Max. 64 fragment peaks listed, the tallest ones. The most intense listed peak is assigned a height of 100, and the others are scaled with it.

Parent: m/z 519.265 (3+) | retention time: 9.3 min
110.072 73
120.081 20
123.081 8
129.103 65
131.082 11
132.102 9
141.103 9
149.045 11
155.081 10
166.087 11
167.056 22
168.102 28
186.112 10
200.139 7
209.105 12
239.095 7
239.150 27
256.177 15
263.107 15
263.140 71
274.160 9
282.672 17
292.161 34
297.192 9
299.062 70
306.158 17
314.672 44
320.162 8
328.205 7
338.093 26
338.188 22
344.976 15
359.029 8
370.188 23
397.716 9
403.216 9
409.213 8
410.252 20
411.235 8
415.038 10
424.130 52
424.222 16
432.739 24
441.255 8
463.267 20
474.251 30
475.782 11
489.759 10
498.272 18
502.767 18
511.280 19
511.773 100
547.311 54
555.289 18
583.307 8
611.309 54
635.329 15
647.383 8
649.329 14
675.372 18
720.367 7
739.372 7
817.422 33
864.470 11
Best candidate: RM[Oxidation]VAHQPAKNSGPF
How sure: firm
Calculated monoisotopic mass: 1554.7725 Da
Intensity explained: 38%
Cleavages seen: 9 of 13
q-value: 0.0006
Precursor neutral mass: 1554.773 Da
Order taken from the database: R1-V3, K9-S11
Peak labels:
ion	m/z
y1	166.087
y2	263.140
y3	320.162
y6	649.329
y7	720.367
y8	817.422
y8^2	409.213
b3	403.216
b4	474.251
b5	611.309
b5^2	306.158
b6	739.372
b6^2	370.188
b4-CH4SO	410.252
b5-CH4SO	547.311
b6-CH4SO	675.372
internal PAK	297.192
internal PAKN	411.235
internal PAKNS	498.272
internal PAKNSG	555.289
immonium H	110.072
immonium F	120.081

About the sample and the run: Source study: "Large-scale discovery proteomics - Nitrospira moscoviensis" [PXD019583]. Sample origin: Nitrospira moscoviensis. Conditions of this sample: strain: M-1; genome: NZ_CP011801.1; material: cells; medium: NOB mineral salts medium with nitrite; setting: membrane bioreactor, steady state; extract: membrane protein fraction (DDM solubilised). Digestion protease: chymotrypsin. MS instrument: Q Exactive.